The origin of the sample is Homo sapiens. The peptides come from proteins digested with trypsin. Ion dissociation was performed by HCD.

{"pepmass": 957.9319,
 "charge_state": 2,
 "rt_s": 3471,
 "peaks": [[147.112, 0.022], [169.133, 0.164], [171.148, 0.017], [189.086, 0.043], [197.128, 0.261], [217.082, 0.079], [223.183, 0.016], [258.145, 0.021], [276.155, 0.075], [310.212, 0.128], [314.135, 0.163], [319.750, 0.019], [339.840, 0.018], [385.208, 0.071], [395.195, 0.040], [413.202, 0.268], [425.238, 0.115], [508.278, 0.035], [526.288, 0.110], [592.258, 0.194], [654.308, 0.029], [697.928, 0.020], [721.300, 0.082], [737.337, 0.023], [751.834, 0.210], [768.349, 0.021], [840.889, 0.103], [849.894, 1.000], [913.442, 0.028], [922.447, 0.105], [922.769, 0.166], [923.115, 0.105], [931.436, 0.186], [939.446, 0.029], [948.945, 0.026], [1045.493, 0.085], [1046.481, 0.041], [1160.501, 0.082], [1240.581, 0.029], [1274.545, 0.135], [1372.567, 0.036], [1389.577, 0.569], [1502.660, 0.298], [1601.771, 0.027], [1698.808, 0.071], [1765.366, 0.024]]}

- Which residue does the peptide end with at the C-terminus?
  K (lysine).

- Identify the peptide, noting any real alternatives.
  SEPVIN(deam)NDNPLESNDEK
Chance of being right: 95%
Alternatives: none

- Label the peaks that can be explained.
  147.11: y1 | 169.13: int PV-CO | 189.09: a2 | 197.13: int PV | 217.08: b2 | 258.15: y2-H2O | 276.16: y2 | 310.21: int PVI | 314.14: b3 | 385.21: a4 | 395.20: b4-H2O | 413.20: b4 | 425.24: int PVIN(deam) | 508.28: b5-H2O | 526.29: b5 | 592.26: y5 | 654.31: int PVIN(deam)ND | 721.30: y6 | 751.83: y13^2+ | 840.89: y15-H2O^2+ | 849.89: y15^2+ | 931.44: y8 | 1160.50: y10 | 1274.55: y11 | 1389.58: y12 | 1502.66: y13